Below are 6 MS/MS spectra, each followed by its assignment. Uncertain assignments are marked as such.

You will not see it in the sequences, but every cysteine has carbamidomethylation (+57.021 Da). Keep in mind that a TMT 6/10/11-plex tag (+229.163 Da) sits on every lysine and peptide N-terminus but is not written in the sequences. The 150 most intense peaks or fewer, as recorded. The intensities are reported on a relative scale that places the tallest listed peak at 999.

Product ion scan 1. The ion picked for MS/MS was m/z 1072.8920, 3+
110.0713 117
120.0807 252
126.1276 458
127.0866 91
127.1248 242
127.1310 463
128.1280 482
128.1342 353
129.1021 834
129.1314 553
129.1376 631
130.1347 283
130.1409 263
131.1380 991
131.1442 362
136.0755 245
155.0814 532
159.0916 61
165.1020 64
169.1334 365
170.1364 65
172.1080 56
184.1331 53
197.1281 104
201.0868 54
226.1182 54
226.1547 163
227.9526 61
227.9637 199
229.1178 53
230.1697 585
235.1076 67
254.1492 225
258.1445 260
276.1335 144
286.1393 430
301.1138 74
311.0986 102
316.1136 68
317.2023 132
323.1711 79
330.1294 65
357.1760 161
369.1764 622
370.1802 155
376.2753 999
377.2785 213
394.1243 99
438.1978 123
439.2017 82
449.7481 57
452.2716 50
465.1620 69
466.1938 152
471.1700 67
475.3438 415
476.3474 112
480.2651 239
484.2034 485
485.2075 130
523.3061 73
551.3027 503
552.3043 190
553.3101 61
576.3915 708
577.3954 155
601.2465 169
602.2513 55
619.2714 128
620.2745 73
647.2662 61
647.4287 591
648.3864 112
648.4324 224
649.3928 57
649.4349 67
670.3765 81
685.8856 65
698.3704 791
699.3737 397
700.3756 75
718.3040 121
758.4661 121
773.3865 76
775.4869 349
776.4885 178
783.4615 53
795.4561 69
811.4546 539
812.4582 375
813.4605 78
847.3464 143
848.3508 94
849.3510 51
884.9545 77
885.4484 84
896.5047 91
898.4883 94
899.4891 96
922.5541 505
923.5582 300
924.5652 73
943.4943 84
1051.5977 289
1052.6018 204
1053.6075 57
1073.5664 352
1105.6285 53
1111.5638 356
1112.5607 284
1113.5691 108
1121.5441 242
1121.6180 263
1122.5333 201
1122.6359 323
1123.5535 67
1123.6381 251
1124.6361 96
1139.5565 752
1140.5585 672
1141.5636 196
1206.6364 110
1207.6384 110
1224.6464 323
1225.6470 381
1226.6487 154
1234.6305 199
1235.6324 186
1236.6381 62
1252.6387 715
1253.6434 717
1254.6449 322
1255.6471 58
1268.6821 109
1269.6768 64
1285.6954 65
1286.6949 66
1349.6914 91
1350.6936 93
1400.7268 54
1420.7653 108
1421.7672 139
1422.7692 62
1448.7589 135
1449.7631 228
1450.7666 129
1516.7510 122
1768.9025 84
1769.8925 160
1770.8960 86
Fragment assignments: 376.2753: y1, 475.3438: y2, 576.3915: y3, 647.4287: y4, 775.4869: y5, 922.5541: y6, 1051.5977: y7, 1122.6359: y8, 1285.6954: y9, 1400.7268: y10, 1768.9025: y14, 884.9545: y14^2, 317.2023: b1, 480.2651: b2, 551.3027: b3, 698.3704: b4, 811.4546: b5, 898.4883: b6, 1139.5565: b9, 1252.6387: b10, 1349.6914: b11, 1448.7589: b12, 758.4661: y5-NH3, 1268.6821: y9-NH3, 1121.5441: b9-H2O, 1122.5333: b9-NH3, 1234.6305: b10-H2O, 452.2716: a2, 523.3061: a3, 670.3765: a4, 783.4615: a5, 1111.5638: a9, 1224.6464: a10, 1420.7653: a12, 127.0866: internal PG-CO, 155.0814: internal PG, 169.1334: internal PV-CO, 197.1281: internal PV, 201.0868: internal AE, 235.1076: internal YA, 254.1492: internal VPG, 258.1445: internal GSL, 276.1335: internal FQ, 330.1294: internal VDD, 369.1764: internal PGVD, 394.1243: internal DDY, 465.1620: internal DDYA, 484.2034: internal PGVDD, 647.2662: internal PGVDDY, 120.0807: Imm-F, 136.0755: Imm-Y, 230.1697: tag ion, 126.1276: reporter, 127.1248: reporter, 127.1310: reporter, 128.1280: reporter, 128.1342: reporter, 129.1314: reporter, 129.1376: reporter, 130.1347: reporter, 130.1409: reporter, 131.1380: reporter, 131.1442: reporter, 170.1364: internal PV-CO isotope, 370.1802: internal PGVD isotope, 377.2785: y1 isotope, 476.3474: y2 isotope, 485.2075: internal PGVDD isotope, 552.3043: b3 isotope, 553.3101: b3 2nd isotope, 577.3954: y3 isotope, 648.4324: y4 isotope, 649.4349: y4 2nd isotope, 699.3737: b4 isotope, 700.3756: b4 2nd isotope, 776.4885: y5 isotope, 812.4582: b5 isotope, 813.4605: b5 2nd isotope, 885.4484: y14^2 isotope, 899.4891: b6 isotope, 923.5582: y6 isotope, 924.5652: y6 2nd isotope, 1052.6018: y7 isotope, 1053.6075: y7 2nd isotope, 1112.5607: a9 isotope, 1113.5691: a9 2nd isotope, 1123.6381: y8 isotope, 1124.6361: y8 2nd isotope, 1140.5585: b9 isotope, 1141.5636: b9 2nd isotope, 1225.6470: a10 isotope, 1226.6487: a10 2nd isotope, 1235.6324: b10-H2O isotope, 1236.6381: b10-H2O 2nd isotope, 1253.6434: b10 isotope, 1254.6449: b10 2nd isotope, 1255.6471: b10 3rd isotope, 1269.6768: y9-NH3 isotope, 1286.6949: y9 isotope, 1350.6936: b11 isotope, 1421.7672: a12 isotope, 1422.7692: a12 2nd isotope, 1449.7631: b12 isotope, 1450.7666: b12 2nd isotope, 1769.8925: y14 isotope, 1770.8960: y14 2nd isotope
Assignment: SYAFLSN(-nh3)GSLPVPGVDDYAEFQATVK, likely

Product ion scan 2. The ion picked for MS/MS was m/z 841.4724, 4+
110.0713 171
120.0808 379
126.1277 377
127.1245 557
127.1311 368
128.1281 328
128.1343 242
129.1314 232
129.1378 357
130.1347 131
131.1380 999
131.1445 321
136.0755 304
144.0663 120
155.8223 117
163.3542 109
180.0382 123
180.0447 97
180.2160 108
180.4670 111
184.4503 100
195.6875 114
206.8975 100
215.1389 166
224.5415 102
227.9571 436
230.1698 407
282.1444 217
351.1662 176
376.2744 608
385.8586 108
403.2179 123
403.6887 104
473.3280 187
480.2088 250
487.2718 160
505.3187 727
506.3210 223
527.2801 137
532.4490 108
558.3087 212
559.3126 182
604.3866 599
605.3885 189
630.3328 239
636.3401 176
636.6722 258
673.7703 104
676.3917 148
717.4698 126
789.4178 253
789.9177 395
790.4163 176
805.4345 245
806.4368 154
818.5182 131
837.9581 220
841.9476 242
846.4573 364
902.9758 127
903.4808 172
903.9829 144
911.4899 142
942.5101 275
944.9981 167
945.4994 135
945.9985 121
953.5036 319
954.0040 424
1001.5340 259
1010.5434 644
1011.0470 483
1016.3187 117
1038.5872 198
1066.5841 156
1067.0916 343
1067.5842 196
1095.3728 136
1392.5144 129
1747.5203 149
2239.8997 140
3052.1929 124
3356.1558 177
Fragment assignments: 376.2744: y1, 505.3187: y2, 604.3866: y3, 717.4698: y4, 818.5182: y5, 676.3917: b4, 805.4345: b5, 789.4178: b10^2, 902.9758: b12^2, 953.5036: b13^2, 1066.5841: b15^2, 944.9981: b13-NH3^2, 1001.5340: b14-NH3^2, 230.1698: tag ion, 126.1277: reporter, 127.1245: reporter, 127.1311: reporter, 128.1281: reporter, 128.1343: reporter, 129.1314: reporter, 129.1378: reporter, 130.1347: reporter, 131.1380: reporter, 131.1445: reporter, 506.3210: y2 isotope, 605.3885: y3 isotope, 789.9177: b10^2 isotope, 790.4163: b10^2 2nd isotope, 806.4368: b5 isotope, 903.4808: b12^2 isotope, 903.9829: b12^2 2nd isotope, 945.4994: b13-NH3^2 isotope, 945.9985: b13-NH3^2 2nd isotope, 954.0040: b13^2 isotope, 1067.0916: b15^2 isotope, 1067.5842: b15^2 2nd isotope
Assignment: LTTMEANDDKINTLLQVADTLVEK, probable
Matched intensity: 55%
Cleavages seen: 11 of 23
Stretches of unproven order: L1-M4, A6-K10, I11-N12, Q16-D19

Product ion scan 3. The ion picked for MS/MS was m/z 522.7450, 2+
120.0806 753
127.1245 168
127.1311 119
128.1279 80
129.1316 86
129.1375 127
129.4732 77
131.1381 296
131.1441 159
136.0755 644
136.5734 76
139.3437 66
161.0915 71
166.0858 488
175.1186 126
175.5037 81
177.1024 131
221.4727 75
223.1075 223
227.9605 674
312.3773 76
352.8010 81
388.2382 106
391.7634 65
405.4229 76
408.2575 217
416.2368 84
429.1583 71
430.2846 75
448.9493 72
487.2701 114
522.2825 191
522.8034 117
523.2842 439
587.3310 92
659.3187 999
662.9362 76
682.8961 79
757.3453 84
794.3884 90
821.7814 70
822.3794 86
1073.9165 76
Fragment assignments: 166.0858: y1, 223.1075: y2, 416.2368: b2, 487.2701: b3, 659.3187: b5, 822.3794: b6, 388.2382: a2, 794.3884: a6, 120.0806: Imm-F, 136.0755: Imm-Y, 127.1245: reporter, 127.1311: reporter, 128.1279: reporter, 129.1316: reporter, 129.1375: reporter, 131.1381: reporter, 131.1441: reporter
Assignment: GEAGDYGF, confident
Matched intensity: 58%
Cleavages seen: 5 of 7
Stretches of unproven order: G1-E2, G4-D5

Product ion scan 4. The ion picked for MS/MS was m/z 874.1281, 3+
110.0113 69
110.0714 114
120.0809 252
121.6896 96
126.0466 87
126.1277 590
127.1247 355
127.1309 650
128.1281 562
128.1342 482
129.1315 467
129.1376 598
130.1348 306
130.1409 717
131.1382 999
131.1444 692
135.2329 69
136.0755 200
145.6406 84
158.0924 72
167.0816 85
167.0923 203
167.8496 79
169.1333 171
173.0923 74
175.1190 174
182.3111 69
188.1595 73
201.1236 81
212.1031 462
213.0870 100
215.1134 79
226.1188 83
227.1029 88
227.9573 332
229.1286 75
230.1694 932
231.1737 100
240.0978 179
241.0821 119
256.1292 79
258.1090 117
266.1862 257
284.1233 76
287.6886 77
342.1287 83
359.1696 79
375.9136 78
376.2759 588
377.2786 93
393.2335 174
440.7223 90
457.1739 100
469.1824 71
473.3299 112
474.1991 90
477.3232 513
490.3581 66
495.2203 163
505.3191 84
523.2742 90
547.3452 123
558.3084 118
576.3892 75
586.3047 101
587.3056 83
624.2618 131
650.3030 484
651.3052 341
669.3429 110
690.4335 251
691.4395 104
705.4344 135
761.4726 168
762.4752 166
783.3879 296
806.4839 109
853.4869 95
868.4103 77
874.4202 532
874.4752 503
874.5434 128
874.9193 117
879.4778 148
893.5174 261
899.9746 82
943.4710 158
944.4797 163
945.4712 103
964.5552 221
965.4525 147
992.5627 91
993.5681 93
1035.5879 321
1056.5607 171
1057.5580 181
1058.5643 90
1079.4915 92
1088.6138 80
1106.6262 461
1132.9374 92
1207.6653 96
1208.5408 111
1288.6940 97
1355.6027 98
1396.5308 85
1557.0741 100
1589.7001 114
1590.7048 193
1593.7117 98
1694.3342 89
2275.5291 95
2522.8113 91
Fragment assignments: 376.2759: y1, 477.3232: y2, 576.3892: y3, 690.4335: y4, 761.4726: y5, 650.3030: b4, 943.4710: b7, 1056.5607: b8, 879.4778: y14-H2O^2, 586.3047: b4-CH4SO, 992.5627: b8-CH4SO, 359.1696: internal PNF, 474.1991: internal PNFD, 120.0809: Imm-F, 230.1694: tag ion, 126.1277: reporter, 127.1247: reporter, 127.1309: reporter, 128.1281: reporter, 128.1342: reporter, 129.1315: reporter, 129.1376: reporter, 130.1348: reporter, 130.1409: reporter, 131.1382: reporter, 131.1444: reporter, 231.1737: tag ion isotope, 377.2786: y1 isotope, 587.3056: b4-CH4SO isotope, 651.3052: b4 isotope, 691.4395: y4 isotope, 762.4752: y5 isotope, 944.4797: b7 isotope, 993.5681: b8-CH4SO isotope, 1057.5580: b8 isotope, 1058.5643: b8 2nd isotope
Assignment: SEGM(ox)PPVIPNFDESLANVTK as its M+1 isotope, likely / SEGM(ox)PPVIPN(deam)FDESLANVTK, unlikely
A deamidated peptide is hard to tell from a heavier isotope of the unmodified one.

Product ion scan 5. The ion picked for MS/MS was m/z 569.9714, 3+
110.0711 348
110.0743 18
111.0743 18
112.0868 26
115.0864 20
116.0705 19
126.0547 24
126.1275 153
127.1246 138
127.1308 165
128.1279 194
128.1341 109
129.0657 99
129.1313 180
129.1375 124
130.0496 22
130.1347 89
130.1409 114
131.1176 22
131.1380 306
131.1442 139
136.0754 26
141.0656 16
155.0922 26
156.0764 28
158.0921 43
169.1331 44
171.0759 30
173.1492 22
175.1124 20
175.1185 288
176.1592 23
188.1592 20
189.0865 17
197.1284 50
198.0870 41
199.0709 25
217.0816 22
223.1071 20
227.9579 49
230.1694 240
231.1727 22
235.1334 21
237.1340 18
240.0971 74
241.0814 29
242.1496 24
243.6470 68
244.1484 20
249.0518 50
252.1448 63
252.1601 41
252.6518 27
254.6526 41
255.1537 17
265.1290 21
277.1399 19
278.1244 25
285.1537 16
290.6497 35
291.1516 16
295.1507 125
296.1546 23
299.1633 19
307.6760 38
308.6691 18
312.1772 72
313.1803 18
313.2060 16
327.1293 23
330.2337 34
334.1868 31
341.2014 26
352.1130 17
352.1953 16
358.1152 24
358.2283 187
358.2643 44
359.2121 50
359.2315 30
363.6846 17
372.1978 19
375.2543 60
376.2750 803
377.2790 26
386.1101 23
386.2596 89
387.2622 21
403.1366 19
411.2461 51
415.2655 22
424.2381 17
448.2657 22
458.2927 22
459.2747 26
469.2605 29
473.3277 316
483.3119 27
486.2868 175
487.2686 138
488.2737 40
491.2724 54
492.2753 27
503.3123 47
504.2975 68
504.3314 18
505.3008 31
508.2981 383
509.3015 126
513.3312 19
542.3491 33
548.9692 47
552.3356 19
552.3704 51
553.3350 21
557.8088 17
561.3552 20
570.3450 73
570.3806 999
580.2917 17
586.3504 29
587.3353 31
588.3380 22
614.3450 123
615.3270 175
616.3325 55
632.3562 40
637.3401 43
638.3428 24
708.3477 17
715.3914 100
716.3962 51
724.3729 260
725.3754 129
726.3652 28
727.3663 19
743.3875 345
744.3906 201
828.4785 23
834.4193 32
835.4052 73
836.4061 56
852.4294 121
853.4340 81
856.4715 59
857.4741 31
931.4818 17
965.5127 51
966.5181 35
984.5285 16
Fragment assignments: 175.1185: y1, 312.1772: y2, 411.2461: y3, 508.2981: y4, 254.6526: y4^2, 637.3401: y5, 724.3729: y6, 852.4294: y7, 965.5127: y8, 358.2283: b1, 486.2868: b2, 614.3450: b3, 743.3875: b4, 856.4715: b5, 984.5285: b6, 158.0921: y1-NH3, 295.1507: y2-NH3, 491.2724: y4-NH3, 834.4193: y7-H2O, 835.4052: y7-NH3, 469.2605: b2-NH3, 726.3652: b4-NH3, 330.2337: a1, 458.2927: a2, 586.3504: a3, 715.3914: a4, 828.4785: a5, 169.1331: internal PV-CO, 189.0865: internal SE-CO, 197.1284: internal PV, 199.0709: internal SE-H2O, 217.0816: internal SE, 237.1340: internal VH, 242.1496: internal LQ, 334.1868: internal PVH, 110.0711: Imm-H, 112.0868: Imm-R-NH3, 230.1694: tag ion, 126.1275: reporter, 127.1246: reporter, 127.1308: reporter, 128.1279: reporter, 128.1341: reporter, 129.1313: reporter, 129.1375: reporter, 130.1347: reporter, 130.1409: reporter, 131.1380: reporter, 131.1442: reporter, 111.0743: Imm-H isotope, 231.1727: tag ion isotope, 255.1537: y4^2 isotope, 296.1546: y2-NH3 isotope, 313.1803: y2 isotope, 359.2315: b1 isotope, 492.2753: y4-NH3 isotope, 509.3015: y4 isotope, 638.3428: y5 isotope, 716.3962: a4 isotope, 725.3754: y6 isotope, 727.3663: b4-NH3 isotope, 744.3906: b4 isotope, 836.4061: y7-NH3 isotope, 853.4340: y7 isotope, 857.4741: b5 isotope, 966.5181: y8 isotope
Assignment: QQQQ(deam)LQSEPVHR, probable / QQQ(deam)QLQSEPVHR, unlikely
Too few site-determining ions to place the modification firmly.
Matched intensity: 56%
Cleavages seen: 11 of 11
Species: Drosophila melanogaster
Stretches of unproven order: none

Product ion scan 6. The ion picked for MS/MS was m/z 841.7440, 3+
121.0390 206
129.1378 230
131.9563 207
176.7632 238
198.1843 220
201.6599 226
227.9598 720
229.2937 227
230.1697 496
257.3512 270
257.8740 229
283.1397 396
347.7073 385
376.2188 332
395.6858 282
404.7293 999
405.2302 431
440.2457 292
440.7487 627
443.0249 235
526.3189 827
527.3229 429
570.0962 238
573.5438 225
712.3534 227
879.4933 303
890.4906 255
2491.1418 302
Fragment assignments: 526.3189: b4, 879.4933: b9, 230.1697: tag ion, 129.1378: reporter, 527.3229: b4 isotope
Assignment: GAPAPAGGAAAGGAGSAAGNSHNDMVR as its M+2 isotope, possible

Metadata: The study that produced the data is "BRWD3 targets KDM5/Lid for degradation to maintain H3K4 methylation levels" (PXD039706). The sample material stems from Drosophila melanogaster. Recorded for this sample: material: embryos; time: 18-24 h after egg laying; extract: anti-HA immunoprecipitation; mixed conditions: BRWD3-HA IP and Oregon-R control IP, 3 replicates each. Cleaved with trypsin. Note that the data were acquired on Orbitrap Fusion with HCD fragmentation.